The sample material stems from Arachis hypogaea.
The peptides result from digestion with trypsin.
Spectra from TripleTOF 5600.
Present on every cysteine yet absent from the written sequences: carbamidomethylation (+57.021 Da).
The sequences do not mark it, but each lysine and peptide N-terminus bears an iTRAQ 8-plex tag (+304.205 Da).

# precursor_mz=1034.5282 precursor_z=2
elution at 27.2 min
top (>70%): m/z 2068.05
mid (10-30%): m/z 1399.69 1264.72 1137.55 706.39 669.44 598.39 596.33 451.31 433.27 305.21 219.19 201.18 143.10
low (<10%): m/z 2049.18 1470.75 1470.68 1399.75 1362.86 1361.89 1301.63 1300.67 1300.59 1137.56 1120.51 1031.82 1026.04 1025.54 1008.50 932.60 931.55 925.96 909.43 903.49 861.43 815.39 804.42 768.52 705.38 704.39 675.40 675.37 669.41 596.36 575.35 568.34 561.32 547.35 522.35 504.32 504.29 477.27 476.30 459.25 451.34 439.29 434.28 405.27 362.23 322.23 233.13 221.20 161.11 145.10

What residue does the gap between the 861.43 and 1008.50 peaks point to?
Here the gap is 147.07, a match for phenylalanine (F) with its residue mass of 147.07.

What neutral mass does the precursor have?
2067.042 Da, i.e. (m/z − 1.00728) × 2.

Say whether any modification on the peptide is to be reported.
No, none to report.

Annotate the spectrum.
y1 = 451.31, y2 = 598.39, y3 = 669.41, y5 = 931.55, b1 = 433.27, b2 = 504.32, b3 = 561.32, b4 = 675.37, b5 = 804.42, b6 = 861.43, b7 = 1008.50, b8 = 1137.55, b9 = 1300.59, b10 = 1399.69, b8-17 = 1120.51, a1 = 405.27, prec-18^2 = 1025.54, prec-17^2 = 1026.04, intact tag = 305.21

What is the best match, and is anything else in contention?
QAGNEGFEYVAFK
Assignment confidence: confident, 99%

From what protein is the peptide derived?
Conarachin (Q647H1), residues 562 to 574; number of other genes with the same peptide: 2.

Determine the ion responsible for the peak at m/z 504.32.
You are looking at b2 at m/z 504.32, which corresponds to the first 2 residues (QA), charge 1+.

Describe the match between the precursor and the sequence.
A theoretical m/z of 1034.5516 puts the error at -22.6 ppm.

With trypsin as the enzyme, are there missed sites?
It has none.